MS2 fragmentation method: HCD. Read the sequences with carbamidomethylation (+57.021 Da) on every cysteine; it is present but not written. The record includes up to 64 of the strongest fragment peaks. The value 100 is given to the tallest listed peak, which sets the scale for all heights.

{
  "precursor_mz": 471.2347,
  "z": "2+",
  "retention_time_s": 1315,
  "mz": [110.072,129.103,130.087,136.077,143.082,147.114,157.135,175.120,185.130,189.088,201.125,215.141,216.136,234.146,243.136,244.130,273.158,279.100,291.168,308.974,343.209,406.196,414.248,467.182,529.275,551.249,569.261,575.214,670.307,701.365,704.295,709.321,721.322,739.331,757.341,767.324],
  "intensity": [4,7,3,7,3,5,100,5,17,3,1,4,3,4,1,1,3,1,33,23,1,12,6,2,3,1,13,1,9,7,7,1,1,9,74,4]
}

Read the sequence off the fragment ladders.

With a charge of 2+, the precursor at m/z 471.2347 amounts to 940.455 Da as a neutral molecule.

y ions read from the C-terminal end; the starting point is water plus a proton (19.018):
y1 147.114: +128.096 = K
y2 234.146: +87.032 = S
y3 291.168: +57.022 = G
y4 406.196: +115.028 = D
y5 569.261: +163.065 = Y
y6 670.307: +101.046 = T
y7 757.341: +87.034 = S
From: last y ion; to: whole peptide (MH+); difference: 184.12 = a mass that would fit A + L/I

So far the sequence reads (184.12 Da)STYDGSK, with masses in place of the unread parts.

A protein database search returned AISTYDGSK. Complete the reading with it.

184.12: AI, 184.121 by calculation
The peptide's calculated mass is 940.450 Da.

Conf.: very strong, 99%
Fragment matches: 157.14 a2, 757.34 y7, 291.17 y3, 185.13 b2, 569.26 y5, 406.20 y4, 739.33 y7-H2O, 670.31 y6, 129.10 y1-H2O, 136.08 imm. Y, 147.11 y1, 234.15 y2, 273.16 y3-H2O, 216.14 y2-H2O, 189.09 ST internal, 130.09 y1-NH3, 467.18 STYD internal, 551.25 y5-H2O, 201.13 IS internal, 279.10 YD internal